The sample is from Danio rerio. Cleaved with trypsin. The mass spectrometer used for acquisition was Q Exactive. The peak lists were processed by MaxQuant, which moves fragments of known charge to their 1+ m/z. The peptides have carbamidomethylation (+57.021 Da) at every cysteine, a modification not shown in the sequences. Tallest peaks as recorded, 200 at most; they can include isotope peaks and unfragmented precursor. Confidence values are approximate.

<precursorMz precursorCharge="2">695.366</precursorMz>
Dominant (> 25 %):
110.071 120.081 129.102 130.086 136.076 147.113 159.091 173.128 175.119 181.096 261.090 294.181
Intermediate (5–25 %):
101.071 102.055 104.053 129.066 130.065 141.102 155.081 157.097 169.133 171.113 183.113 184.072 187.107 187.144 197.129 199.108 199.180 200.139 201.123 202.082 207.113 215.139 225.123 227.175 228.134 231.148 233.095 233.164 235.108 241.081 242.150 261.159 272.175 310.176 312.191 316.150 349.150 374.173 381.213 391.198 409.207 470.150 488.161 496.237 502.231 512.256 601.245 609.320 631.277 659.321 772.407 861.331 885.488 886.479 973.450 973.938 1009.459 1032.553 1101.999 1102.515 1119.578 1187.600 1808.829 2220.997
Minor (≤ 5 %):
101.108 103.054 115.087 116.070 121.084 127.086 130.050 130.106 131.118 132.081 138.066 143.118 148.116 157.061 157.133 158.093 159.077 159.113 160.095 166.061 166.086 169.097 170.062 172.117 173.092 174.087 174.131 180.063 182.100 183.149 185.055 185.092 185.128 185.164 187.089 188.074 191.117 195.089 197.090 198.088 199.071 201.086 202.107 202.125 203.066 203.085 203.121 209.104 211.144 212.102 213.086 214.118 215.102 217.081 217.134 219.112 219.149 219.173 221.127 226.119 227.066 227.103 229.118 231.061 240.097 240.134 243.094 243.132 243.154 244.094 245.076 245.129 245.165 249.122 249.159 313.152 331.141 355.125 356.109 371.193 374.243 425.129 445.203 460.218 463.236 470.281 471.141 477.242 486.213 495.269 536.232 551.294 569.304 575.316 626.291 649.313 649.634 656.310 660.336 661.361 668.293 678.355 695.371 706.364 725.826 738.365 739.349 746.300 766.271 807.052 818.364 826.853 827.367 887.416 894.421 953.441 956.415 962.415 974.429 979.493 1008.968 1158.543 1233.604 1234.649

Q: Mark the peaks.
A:
| m/z | ion |
|---|---|
| 120.081 | imm F |
| 129.102 | a2 |
| 147.113 | y1 |
| 130.086 | y1-17 |
| 136.076 | imm Y |
| 772.407 | y6 |
| 885.488 | y7 |
| 157.097 | b2 |
| 659.321 | y5 |
| 310.176 | y2 |
| 349.150 | internal NSF |
| 104.053 | imm M |
| 381.213 | y3 |
| 1032.553 | y8 |
| 512.256 | y4 |
| 1119.578 | y9 |
| 374.243 | internal FLI |
| 121.084 | imm F isotope |
| 331.141 | internal NSF-18 |
| 463.236 | internal IFMA |
| 148.116 | y1 isotope |
| 101.108 | imm K |
| 551.294 | y9-18^2+ |

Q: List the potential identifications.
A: GVNSFLIFMAYK
Confidence: near certain, 99%